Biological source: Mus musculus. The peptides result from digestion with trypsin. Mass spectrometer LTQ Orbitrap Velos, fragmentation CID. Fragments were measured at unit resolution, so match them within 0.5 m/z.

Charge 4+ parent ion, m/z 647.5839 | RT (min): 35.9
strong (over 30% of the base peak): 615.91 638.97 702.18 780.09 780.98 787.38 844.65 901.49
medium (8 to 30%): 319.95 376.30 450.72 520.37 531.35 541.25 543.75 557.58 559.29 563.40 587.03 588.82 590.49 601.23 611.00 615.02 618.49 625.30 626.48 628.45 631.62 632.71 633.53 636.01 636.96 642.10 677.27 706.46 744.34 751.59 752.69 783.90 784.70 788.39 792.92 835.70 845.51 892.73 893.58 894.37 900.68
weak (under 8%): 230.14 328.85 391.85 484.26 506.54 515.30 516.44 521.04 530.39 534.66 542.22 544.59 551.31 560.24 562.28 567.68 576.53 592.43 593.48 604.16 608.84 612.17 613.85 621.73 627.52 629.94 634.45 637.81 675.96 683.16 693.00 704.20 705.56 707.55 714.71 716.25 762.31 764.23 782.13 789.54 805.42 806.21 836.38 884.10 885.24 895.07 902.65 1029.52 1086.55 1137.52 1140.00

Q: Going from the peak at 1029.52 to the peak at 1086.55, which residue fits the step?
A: Spacing 57.03 -> glycine (G), residue mass 57.02.

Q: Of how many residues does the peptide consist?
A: It contains 20 residues.

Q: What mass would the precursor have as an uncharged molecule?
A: 2586.306 Da, which is the difference m/z − 1.00728 multiplied by 4.

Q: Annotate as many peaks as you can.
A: 484.26 [y4]; 744.34 [y6 +EM]; 587.03 [y8^2+ +AK(tmt)]; 702.18 [y10^2+ +DD]; 751.59 [y11^2+ +V]; 780.09 [y12^2+ +G]; 520.37 [y12^3+]; 844.65 [y13^2+ +E]; 563.40 [y13^3+]; 601.23 [y14^3+ +I]; 677.27 [y16^3+ +PM]; 559.29 [b4]; 787.38 [b6 +PM]; 1029.52 [b8 +IE]; 1086.55 [b9 +G]; 541.25 [b4-H2O]; 531.35 [a4]; 560.24 [b4 13C]; 788.39 [b6 13C]

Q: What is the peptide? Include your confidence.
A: (tmt)-QGGSPMIEGVDDAK(tmt)EMAHTR (0.99)

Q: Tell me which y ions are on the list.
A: y4, y6, y8, y10, y11, y12, y13, y14 and y16.